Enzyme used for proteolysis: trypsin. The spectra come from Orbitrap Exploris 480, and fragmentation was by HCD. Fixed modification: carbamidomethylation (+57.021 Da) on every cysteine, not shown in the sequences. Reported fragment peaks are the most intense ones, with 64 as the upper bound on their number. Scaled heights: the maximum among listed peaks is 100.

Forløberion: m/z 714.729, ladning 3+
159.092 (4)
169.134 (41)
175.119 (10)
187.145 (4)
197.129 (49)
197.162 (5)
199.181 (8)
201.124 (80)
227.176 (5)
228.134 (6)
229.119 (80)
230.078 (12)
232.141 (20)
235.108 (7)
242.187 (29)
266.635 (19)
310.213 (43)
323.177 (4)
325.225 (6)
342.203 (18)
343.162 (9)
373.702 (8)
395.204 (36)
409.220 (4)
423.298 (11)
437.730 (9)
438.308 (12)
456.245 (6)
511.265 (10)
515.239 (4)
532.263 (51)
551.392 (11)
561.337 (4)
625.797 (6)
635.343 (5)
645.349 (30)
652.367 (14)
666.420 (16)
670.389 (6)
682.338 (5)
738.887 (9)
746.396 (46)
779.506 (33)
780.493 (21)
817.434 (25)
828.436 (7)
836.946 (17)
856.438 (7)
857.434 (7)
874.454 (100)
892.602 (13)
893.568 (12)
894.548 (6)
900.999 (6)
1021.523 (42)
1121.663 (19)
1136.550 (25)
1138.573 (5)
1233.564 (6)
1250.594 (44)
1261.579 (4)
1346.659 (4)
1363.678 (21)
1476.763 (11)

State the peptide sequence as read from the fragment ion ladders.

Precursor m/z 714.729 at 3+ works out to 2141.165 Da neutral mass.

y series (read from the C-terminus; start 19.018, water plus a proton):
y1 175.119: +156.101 = R
y2 232.141: +57.022 = G
y3 395.204: +163.063 = Y
y4 532.263: +137.059 = H
y5 645.349: +113.086 = L/I
y6 746.396: +101.047 = T
y7 817.434: +71.038 = A
y8 874.454: +57.020 = G
y9 1021.523: +147.069 = F
y10 1136.550: +115.027 = D
y11 1250.594: +114.044 = N
y12 1363.678: +113.084 = L/I
y13 1476.763: +113.085 = L/I
Last y -> MH+ (whole peptide): 665.41 = an unread stretch

Beginning at a proton (1.007), read the b ions from the N-terminus:
b2 229.119: +228.112 = possibly D + L/I, or E + V, or M + P (order not shown)
b3 342.203: +113.084 = L/I
b(n) 666.420: +324.217 = an unread stretch
b(n) 779.506: +113.086 = L/I
b(n) 1121.663: +342.157 = an unread stretch

Result: <228.112>L<324.217>LLNDFGATLHYGR, incomplete where a mass is shown. Each L may be isoleucine.

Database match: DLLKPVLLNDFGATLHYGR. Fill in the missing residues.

Gap 228.112 -> DL (228.111)
Gap 324.217 -> KPV (324.216)
Total: 2141.163 Da calculated, 2141.165 Da from the precursor.

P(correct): 0.99
Explained peaks: [(169.13, "int(PV-CO)"), (175.12, "y1"), (197.13, "int(PV)"), (199.18, "int(LL-CO)"), (201.12, "a2"), (227.18, "int(LL)"), (228.13, "int(LN)"), (229.12, "b2"), (230.08, "int(ND)"), (232.14, "y2"), (242.19, "int(LK)"), (266.64, "y4(2+)"), (310.21, "int(PVL)"), (323.18, "y5(2+)"), (325.23, "int(KPV)"), (342.20, "b3"), (343.16, "int(LND)"), (373.70, "y6(2+)"), (395.20, "y3"), (409.22, "y7(2+)"), (423.30, "int(PVLL)"), (437.73, "y8(2+)"), (438.31, "int(LKPV)"), (456.25, "int(LLND)"), (511.27, "y9(2+)"), (515.24, "y4-NH3"), (532.26, "y4"), (561.34, "b10(2+)"), (625.80, "y11(2+)"), (645.35, "y5"), (652.37, "int(PVLLND)"), (666.42, "b6"), (682.34, "y12(2+)"), (738.89, "y13(2+)"), (746.40, "y6"), (779.51, "b7"), (817.43, "y7"), (828.44, "y15-NH3(2+)"), (836.95, "y15(2+)"), (856.44, "y8-H2O"), (857.43, "y8-NH3"), (874.45, "y8"), (901.00, "y16(2+)"), (1021.52, "y9"), (1121.66, "b10"), (1136.55, "y10"), (1233.56, "y11-NH3"), (1250.59, "y11"), (1346.66, "y12-NH3"), (1363.68, "y12"), (1476.76, "y13")]